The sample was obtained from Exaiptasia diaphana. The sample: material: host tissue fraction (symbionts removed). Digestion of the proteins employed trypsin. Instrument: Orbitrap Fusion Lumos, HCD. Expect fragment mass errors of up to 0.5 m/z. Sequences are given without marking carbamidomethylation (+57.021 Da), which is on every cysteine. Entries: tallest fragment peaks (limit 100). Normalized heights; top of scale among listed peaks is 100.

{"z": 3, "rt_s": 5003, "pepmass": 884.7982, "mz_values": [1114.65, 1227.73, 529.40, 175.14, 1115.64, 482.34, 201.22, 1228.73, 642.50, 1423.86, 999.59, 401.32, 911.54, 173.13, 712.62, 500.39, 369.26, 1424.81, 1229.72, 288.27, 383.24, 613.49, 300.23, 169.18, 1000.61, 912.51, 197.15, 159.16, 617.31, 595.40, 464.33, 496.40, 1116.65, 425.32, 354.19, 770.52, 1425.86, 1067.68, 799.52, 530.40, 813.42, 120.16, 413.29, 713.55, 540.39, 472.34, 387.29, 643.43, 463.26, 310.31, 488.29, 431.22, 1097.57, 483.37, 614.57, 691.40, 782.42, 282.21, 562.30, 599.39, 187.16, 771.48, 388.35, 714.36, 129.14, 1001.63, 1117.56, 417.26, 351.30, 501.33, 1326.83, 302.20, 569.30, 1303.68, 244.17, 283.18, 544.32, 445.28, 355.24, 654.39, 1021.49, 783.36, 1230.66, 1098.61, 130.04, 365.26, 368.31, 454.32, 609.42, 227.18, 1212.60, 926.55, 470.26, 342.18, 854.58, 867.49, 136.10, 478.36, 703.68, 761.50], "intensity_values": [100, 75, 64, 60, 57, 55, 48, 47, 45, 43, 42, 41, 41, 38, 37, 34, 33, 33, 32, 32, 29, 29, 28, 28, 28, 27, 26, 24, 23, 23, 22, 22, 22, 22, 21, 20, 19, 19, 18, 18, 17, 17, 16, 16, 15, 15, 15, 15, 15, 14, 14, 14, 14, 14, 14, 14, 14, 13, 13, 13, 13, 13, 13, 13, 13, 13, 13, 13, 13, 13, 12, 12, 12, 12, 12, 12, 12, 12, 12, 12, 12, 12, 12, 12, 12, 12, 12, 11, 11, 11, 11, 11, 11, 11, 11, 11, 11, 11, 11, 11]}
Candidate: SLVSLIWGDEEPVLDDNQIQLIR
Est. probability: 99%
Modified residues: none
Mass error: -3.0 ppm
Intensity explained: 54%
Cleavages seen: 17 of 22
Protein's organism: Exaiptasia diaphana
Stretches of unproven order: S1-L2, G8-E11, D16-N17
Peak labels: y9 = 1114.65; y10 = 1227.73; y4 = 529.40; y1 = 175.14; y9 iso1 = 1115.64; b5-18 = 482.34; b2 = 201.22; y10 iso1 = 1228.73; y5 = 642.50; y12 = 1423.86; y8 = 999.59; y3 = 401.32; a2 = 173.13; y12(2+) = 712.62; b5 = 500.39; b4-18 = 369.26; y12 iso1 = 1424.81; y2 = 288.27; b6 = 613.49; b3 = 300.23; y8 iso1 = 1000.61; immonium W = 159.16; b6-18 = 595.40; y6 = 770.52; b7 = 799.52; y4 iso1 = 530.40; a5 = 472.34; b4 = 387.29; y5 iso1 = 643.43; b5-18 iso1 = 483.37; b6 iso1 = 614.57; b3-18 = 282.21; y6 iso1 = 771.48; b5 iso1 = 501.33; y11 = 1326.83